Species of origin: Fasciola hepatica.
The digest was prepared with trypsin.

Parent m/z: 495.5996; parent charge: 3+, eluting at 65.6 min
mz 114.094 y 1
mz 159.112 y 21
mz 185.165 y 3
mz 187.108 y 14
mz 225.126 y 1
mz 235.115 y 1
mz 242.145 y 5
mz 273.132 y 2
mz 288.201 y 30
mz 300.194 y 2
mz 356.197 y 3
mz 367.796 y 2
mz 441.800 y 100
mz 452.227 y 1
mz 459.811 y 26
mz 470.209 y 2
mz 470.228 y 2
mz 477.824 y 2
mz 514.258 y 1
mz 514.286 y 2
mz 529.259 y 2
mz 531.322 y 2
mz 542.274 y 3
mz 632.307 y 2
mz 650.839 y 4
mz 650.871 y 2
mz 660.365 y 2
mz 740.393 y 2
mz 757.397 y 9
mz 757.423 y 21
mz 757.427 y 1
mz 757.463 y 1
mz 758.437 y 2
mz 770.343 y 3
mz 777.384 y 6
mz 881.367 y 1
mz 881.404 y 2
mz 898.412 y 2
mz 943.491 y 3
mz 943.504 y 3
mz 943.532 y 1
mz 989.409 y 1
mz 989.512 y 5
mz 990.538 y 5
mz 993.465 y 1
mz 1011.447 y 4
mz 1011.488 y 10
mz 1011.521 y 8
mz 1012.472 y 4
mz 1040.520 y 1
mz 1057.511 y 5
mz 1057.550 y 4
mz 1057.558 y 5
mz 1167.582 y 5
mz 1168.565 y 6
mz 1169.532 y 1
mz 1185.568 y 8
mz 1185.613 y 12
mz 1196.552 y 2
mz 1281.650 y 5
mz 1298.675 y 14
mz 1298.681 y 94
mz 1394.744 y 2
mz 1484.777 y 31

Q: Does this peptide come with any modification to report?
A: Negative.

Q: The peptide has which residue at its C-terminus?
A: Arginine, symbol R.

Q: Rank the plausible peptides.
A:
1) SVLQNWPEKDIR - near certain, 99%

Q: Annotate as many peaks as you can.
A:
m/z 288.201: y2
m/z 531.322: y4
m/z 660.365: y5
m/z 757.423: y6
m/z 943.504: y7
m/z 1057.550: y8
m/z 1185.613: y9
m/z 1298.681: y10
m/z 187.108: b2
m/z 300.194: b3
m/z 740.393: y6-NH3
m/z 1040.520: y8-NH3
m/z 1167.582: y9-H2O
m/z 1168.565: y9-NH3
m/z 1281.650: y10-NH3
m/z 159.112: a2
m/z 356.197: int LQN
m/z 470.228: int PEKD
m/z 542.274: int LQNW